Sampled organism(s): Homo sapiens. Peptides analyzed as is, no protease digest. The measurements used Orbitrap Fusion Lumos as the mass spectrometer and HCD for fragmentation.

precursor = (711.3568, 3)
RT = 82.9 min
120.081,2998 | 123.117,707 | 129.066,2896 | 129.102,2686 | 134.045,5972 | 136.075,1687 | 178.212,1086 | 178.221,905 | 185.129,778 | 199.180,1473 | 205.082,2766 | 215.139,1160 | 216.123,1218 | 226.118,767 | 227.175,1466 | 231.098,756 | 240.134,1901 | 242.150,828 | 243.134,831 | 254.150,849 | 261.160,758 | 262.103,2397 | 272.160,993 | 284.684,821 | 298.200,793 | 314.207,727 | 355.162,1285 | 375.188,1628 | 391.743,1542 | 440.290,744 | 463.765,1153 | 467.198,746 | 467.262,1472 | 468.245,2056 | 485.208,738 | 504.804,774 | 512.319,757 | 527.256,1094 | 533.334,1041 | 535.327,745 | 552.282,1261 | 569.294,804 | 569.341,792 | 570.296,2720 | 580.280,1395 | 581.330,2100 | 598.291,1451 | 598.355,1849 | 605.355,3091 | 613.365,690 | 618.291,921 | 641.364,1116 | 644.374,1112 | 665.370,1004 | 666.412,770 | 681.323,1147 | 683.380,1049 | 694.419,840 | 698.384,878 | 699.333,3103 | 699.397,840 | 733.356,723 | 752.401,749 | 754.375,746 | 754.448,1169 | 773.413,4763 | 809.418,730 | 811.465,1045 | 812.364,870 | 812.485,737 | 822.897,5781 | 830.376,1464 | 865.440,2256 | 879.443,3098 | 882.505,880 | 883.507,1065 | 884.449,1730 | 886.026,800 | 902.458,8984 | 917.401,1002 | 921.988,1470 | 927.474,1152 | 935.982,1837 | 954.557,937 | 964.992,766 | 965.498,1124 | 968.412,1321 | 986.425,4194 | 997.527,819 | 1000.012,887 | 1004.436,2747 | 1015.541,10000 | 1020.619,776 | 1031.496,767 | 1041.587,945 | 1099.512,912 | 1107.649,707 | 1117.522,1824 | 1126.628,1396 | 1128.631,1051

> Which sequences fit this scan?
[Gln->pyro-Glu]-QKTGTAEMSSILEERILGAD 0.99

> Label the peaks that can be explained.
| m/z | ion |
|---|---|
| 129.066 | internal-GA |
| 134.045 | y1 |
| 199.180 | internal-IL-CO |
| 205.082 | y2 |
| 215.139 | internal-LE-CO |
| 227.175 | internal-IL |
| 240.134 | b2 |
| 242.150 | internal-LGA |
| 243.134 | internal-LE |
| 262.103 | y3 |
| 314.207 | internal-SIL |
| 375.188 | y4 |
| 512.319 | internal-ERIL |
| 552.282 | b6-H2O |
| 570.296 | b6 |
| 644.374 | y6 |
| 681.323 | b7-H2O |
| 699.333 | b7 |
| 773.413 | y7 |
| 812.364 | b8-H2O |
| 822.897 | b15++ |
| 830.376 | b8 |
| 879.443 | b16++ |
| 884.449 | y8-H2O |
| 902.458 | y8 |
| 917.401 | b9 |
| 927.474 | b17-NH3++ |
| 935.982 | b17++ |
| 986.425 | b10-H2O |
| 997.527 | y9-H2O |
| 1000.012 | b19++ |
| 1004.436 | b10 |
| 1015.541 | y9 |
| 1099.512 | b11-H2O |
| 1117.522 | b11 |
| 1128.631 | y10 |

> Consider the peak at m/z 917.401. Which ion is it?
It is b9 at m/z 917.401: the first 9 residues (QKTGTAEMS), charge 1+.

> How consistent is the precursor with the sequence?
Calc. m/z 711.3562, error +0.9 ppm.

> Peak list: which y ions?
y1, y2, y3, y4, y6, y7, y8, y9 and y10.

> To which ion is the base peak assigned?
mz=1015.541; ion=y9; description=the last 9 residues (LEERILGAD), charge 1+